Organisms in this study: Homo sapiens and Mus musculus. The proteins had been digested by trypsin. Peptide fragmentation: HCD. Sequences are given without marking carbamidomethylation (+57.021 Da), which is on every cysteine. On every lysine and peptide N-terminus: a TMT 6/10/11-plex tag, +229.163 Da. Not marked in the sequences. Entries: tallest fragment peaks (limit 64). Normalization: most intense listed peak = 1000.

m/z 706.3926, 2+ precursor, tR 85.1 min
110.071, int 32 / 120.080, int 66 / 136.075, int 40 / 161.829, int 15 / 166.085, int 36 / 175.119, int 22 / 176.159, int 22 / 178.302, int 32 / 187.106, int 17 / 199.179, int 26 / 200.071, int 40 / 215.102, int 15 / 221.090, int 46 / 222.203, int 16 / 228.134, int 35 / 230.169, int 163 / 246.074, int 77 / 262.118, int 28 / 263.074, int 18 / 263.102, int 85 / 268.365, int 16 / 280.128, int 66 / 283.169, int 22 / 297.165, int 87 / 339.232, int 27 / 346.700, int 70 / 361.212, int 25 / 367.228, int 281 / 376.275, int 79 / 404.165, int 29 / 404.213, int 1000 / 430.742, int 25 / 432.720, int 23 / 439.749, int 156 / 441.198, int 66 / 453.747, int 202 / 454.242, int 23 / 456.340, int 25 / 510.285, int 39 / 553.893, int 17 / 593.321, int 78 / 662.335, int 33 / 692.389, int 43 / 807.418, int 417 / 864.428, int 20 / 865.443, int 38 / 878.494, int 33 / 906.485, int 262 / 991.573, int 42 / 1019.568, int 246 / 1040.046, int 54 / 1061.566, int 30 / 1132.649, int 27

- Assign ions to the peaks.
  - H immonium, 110.071
- F immonium, 120.080
- y1, 166.085
- int. VD-CO, 187.106
- int. VD, 215.102
- int. IN, 228.134
- whole tag, 230.169
- y2-H2O, 262.118
- y2-NH3, 263.102
- y2, 280.128
- a1, 339.232
- b1, 367.228
- b5(2+), 404.213
- int. PEVD, 441.198
- b6(2+), 453.747
- b7(2+), 510.285
- b3, 593.321
- b4, 692.389
- b5, 807.418
- a6, 878.494
- b6, 906.485
- a7, 991.573
- b7, 1019.568
- b8, 1132.649

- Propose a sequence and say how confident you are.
  HPEVDVLINF
Estimated confidence: near certain

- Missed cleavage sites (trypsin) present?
  Missed cleavages: none.

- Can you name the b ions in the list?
  b1, b3, b4, b5, b6, b7 and b8.